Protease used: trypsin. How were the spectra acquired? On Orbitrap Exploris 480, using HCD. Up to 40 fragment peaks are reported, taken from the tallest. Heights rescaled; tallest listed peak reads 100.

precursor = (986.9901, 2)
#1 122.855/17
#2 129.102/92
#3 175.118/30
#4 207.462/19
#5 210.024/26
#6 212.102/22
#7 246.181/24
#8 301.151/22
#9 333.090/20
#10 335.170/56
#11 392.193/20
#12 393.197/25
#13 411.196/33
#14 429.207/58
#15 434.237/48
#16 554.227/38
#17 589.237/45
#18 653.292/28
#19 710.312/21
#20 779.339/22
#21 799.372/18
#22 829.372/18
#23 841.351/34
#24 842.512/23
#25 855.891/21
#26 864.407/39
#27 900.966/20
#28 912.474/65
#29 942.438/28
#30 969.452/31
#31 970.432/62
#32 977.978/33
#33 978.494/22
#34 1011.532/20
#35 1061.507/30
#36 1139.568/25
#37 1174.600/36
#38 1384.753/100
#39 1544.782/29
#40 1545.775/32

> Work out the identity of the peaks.
246.181 = y2, 912.474 = y8, 1011.532 = y9, 1174.600 = y10, 1384.753 = y12, 1544.782 = y13, 900.966 = y15^2, 301.151 = b3, 429.207 = b4, 589.237 = b5, 799.372 = b7, 1061.507 = b9, 864.407 = b15^2, 129.102 = y1-H2O, 411.196 = b4-H2O, 855.891 = b15-NH3^2, 977.978 = p-H2O^2, 978.494 = p-NH3^2, 1545.775 = y13 isotope

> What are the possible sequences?
GDKQC(+57.02)PLYVGHETLEVK
Assignment confidence: 99%
Other possibilities: none close

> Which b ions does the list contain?
b3, b4, b5, b7, b9 and b15.

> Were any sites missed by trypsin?
Uncut after K3; total 1.

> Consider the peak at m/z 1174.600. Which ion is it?
That's y10 at m/z 1174.600, in other words the last 10 residues (YVGHETLEVK), charge 1+.